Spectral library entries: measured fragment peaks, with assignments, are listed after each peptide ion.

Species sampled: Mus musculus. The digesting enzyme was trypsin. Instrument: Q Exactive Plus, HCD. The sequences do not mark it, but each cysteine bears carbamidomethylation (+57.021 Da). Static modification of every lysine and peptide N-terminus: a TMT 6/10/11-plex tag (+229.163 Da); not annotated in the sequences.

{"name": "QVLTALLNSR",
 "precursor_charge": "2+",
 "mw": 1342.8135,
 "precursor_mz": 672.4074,
 "masses": [108.0445, 109.0760, 110.0713, 120.0806, 133.0855, 136.0753, 151.0861, 158.0918, 173.1490, 175.1183, 177.1114, 188.1590, 201.1013, 230.1694, 248.1799, 330.2326, 343.2537, 358.2273, 359.1656, 376.2751, 390.2886, 390.7119, 449.1904, 457.2951, 461.3279, 471.3108, 504.7674, 505.2689, 554.8038, 570.3784, 608.3503, 646.4058, 742.4607, 774.4440, 855.5454, 887.5338, 986.5870, 1186.6864, 1188.6997, 1189.7001],
 "heights": [110, 228, 328, 710, 611, 234, 103, 165, 110, 458, 129, 106, 166, 999, 376, 204, 125, 461, 93, 108, 103, 184, 111, 131, 123, 195, 264, 356, 100, 118, 215, 106, 235, 101, 186, 106, 100, 164, 169, 179],
 "annotation": ["", "", "", "", "", "", "", "y1-NH3", "", "y1", "", "", "", "cleaved tag", "", "a1", "", "b1", "y3-NH3", "", "", "", "", "b2", "", "", "", "", "", "b3", "", "", "b5", "y7", "b6", "y8", "y9", "", "", ""]}
Posterior probability: 90%